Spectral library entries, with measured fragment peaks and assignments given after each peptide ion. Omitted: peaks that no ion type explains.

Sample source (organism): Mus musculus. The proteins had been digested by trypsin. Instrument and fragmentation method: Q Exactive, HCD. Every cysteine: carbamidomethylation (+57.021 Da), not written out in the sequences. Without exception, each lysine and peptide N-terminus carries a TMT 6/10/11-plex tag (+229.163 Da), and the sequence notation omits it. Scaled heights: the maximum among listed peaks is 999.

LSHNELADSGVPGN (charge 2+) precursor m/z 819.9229
110.072	52	immonium H
133.061	186	y1
155.082	618	internal PG
173.056	110	y2-NH3
190.083	290	y2
230.171	193	intact tag
270.109	179	y3-NH3
287.135	999	y3
343.255	52	b1
430.287	89	b2
497.781	114	b7^2
539.351	55	a3
555.294	105	b8^2
567.346	131	b3
589.804	37	b9-H2O^2
590.303	47	b9-H2O^2 M+1
618.314	54	b10-H2O^2
618.815	57	b10-H2O^2 M+1
681.390	83	b4
810.432	90	b5
923.512	56	b6
1109.578	42	b8
Certainty: very strong